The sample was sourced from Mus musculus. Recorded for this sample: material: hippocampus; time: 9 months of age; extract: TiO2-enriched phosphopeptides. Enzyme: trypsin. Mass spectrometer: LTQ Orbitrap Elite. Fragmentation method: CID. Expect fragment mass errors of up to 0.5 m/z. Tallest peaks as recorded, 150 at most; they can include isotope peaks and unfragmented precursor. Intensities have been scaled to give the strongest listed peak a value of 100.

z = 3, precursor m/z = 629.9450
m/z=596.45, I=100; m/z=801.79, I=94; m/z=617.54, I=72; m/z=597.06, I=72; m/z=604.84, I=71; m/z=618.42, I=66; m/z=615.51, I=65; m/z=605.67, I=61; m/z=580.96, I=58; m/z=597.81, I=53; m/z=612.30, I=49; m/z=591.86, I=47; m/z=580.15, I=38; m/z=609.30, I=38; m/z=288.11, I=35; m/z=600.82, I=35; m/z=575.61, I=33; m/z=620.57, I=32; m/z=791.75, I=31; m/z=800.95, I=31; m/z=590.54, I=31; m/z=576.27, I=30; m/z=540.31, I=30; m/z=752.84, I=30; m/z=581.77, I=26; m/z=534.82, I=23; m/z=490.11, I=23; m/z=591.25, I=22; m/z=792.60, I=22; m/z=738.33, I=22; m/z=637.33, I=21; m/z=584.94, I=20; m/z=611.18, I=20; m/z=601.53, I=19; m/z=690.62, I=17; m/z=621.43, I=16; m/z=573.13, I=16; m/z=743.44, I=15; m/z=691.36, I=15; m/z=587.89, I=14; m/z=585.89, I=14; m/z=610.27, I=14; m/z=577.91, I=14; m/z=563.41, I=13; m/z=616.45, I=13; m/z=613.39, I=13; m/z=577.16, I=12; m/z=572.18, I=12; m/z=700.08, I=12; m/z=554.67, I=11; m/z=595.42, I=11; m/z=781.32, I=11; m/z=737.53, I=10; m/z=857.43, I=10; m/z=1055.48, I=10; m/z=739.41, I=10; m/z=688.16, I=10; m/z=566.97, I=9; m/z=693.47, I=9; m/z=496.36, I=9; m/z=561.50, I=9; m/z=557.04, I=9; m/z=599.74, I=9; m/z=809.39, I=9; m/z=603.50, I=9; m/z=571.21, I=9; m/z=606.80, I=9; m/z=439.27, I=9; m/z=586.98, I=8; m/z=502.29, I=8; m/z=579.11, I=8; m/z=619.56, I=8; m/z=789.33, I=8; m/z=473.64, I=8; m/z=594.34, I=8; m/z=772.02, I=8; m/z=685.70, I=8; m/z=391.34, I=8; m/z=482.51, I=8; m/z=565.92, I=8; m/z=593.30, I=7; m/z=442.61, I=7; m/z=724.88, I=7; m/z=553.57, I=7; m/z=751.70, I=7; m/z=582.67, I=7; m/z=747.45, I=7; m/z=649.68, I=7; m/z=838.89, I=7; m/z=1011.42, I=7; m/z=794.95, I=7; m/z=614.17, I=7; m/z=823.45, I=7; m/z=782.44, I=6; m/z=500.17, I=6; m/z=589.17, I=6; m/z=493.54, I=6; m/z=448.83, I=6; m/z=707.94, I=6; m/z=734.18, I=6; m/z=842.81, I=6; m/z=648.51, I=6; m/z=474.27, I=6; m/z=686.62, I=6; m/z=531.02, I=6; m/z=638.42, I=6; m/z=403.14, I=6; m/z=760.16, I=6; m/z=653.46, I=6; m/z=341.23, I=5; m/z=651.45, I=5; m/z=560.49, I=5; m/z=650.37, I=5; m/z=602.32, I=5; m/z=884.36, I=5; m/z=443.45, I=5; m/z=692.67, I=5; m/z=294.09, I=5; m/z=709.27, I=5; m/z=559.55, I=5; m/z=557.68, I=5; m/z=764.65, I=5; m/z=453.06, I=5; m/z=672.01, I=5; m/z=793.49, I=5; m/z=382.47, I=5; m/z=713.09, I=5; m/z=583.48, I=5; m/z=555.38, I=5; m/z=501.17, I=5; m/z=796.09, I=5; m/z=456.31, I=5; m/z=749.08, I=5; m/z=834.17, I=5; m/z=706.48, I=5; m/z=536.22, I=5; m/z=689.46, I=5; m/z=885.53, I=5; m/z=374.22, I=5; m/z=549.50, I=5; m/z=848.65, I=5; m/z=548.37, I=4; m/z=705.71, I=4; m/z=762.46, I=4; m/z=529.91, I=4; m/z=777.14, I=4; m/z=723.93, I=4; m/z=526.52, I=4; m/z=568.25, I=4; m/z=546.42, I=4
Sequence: RHS[+79.9663]TSDLSDATFSDIR
Confidence: 35%
Competing matches: RHSTS[+79.9663]DLSDATFSDIR - 25%; RHSTSDLS[+79.9663]DATFSDIR - 20%; RHST[+79.9663]SDLSDATFSDIR - 15%
Measured neutral mass: 1886.813 Da
Assignments for the first candidate:
- y2, 288.11
- b10^2, 575.61
- y11^2, 620.57
- b14^2, 800.95
- b9^2, 540.31
- y6, 738.33
- y5, 637.33
- b13^2, 743.44
- b12^2, 700.08
- b15^2 or y15-H2O^2, 857.43
- y6 M+1, 739.41
- y7, 809.39
- b7^2, 439.27
- y9, 1011.42
- y5 M+1, 638.42
- y3, 403.14
- b2, 294.09